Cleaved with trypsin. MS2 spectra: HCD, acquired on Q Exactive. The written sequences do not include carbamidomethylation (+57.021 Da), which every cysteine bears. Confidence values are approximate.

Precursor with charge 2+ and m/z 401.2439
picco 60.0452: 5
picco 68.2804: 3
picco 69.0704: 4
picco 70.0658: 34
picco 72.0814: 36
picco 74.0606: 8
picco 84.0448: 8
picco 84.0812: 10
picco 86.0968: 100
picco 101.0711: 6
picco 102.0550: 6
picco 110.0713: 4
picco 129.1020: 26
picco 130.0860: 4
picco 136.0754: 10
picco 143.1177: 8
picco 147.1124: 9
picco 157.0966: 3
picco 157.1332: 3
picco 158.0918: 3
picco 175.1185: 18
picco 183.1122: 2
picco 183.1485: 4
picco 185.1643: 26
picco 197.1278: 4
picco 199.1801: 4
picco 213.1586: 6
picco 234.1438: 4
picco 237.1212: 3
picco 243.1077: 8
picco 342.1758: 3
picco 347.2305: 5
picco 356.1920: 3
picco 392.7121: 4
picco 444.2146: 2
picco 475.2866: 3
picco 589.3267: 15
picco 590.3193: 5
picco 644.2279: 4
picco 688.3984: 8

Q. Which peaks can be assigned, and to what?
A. y1+ (147.1124), y2+ (234.1438), y3+ (347.2305), y4+ (475.2866), y5+ (589.3267), y6+ (688.3984), b2+ (213.1586), y1-H2O+ (129.1020), y1-NH3+ (130.0860), a2+ (185.1643), int(NQ) (243.1077), int(VNQ) (342.1758), int(NQL) (356.1920), imm S (60.0452), imm V (72.0814), imm Q-NH3 (84.0448), imm K-NH3 (84.0812), imm L/I (86.0968), imm Q (101.0711)

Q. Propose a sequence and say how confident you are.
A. IVNQLSK - near certain, 99%

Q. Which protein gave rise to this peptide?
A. Junction plakoglobin (JUP, P14923), residues 165 to 171.

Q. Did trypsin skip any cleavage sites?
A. Zero missed sites.